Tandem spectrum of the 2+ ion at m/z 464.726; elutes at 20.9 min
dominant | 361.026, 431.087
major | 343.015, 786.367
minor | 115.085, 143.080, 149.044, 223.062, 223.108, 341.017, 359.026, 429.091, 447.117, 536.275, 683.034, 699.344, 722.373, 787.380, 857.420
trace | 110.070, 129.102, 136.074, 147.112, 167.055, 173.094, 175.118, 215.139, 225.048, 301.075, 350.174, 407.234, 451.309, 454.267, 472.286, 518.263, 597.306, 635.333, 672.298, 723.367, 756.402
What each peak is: y1+ at 147.112, y3+ at 407.234, y4+ at 536.275, y5+ at 699.344, y5++ at 350.174, y6+ at 786.367, y7+ at 857.420, b2+ at 143.080, y1-H2O+ at 129.102, y4-H2O+ at 518.263, y6-CH4SO+ at 722.373, a2+ at 115.085, Y immonium at 136.074
Putative peptide: AASYEM[Oxidation]LK (confidence 99%)
Formula: C40H65N9O14S
Calculated monoisotopic mass: 927.4372 Da
Explained intensity: 24%
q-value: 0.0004
Protein's organism: Drosophila melanogaster
Stretches of unproven order: M6-L7

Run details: The origin of the sample is Drosophila melanogaster. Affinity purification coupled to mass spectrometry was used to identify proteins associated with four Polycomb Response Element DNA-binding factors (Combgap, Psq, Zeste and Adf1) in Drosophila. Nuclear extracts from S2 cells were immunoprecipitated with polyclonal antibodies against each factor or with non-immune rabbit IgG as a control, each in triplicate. Sample details: strain: S2 cells; material: nuclear extract; extract: immunoprecipitation eluate. Digestion was done with trypsin. Measurements were performed with Orbitrap Fusion Lumos as the instrument.